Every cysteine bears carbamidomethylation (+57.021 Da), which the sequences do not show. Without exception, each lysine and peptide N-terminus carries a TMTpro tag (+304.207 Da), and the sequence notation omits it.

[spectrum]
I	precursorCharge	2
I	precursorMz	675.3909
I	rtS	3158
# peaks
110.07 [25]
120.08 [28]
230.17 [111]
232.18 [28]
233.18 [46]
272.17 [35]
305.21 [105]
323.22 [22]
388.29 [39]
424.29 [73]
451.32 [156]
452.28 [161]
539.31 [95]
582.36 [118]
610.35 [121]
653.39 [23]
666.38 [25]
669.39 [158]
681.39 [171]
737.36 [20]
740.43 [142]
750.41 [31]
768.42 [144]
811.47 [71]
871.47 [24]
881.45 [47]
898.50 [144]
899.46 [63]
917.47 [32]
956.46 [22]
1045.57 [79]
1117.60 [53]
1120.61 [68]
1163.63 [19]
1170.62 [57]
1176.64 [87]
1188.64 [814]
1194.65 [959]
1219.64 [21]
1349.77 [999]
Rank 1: FSAASMK
Assignment confidence: very high
Calculated monoisotopic mass: 1348.7670 Da
Intensity explained: 53%
Cleavages seen: 6 of 6
Taxon: Rattus norvegicus
Identified fragments: 120.08 = imm. F, 305.21 = intact tag, 424.29 = a1, 451.32 = y1, 452.28 = b1, 539.31 = b2, 582.36 = y2, 610.35 = b3, 653.39 = a4, 666.38 = p-18^2+, 669.39 = y3, 681.39 = b4, 740.43 = y4, 750.41 = b5-18, 768.42 = b5, 811.47 = y5, 871.47 = a6, 881.45 = b6-18, 898.50 = y6, 899.46 = b6, 1349.77 = p

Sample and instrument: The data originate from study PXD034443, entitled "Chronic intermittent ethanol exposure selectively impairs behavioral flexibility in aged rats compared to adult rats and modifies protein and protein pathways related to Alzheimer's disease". In terms of species, the sample is from Rattus norvegicus. Sample conditions: material: hippocampus; time: young adult (8 weeks old at start); tmt mix: ethanol gavage and water gavage rats; fraction: 16. Proteolytic enzyme: trypsin. Instrument = Q Exactive HF.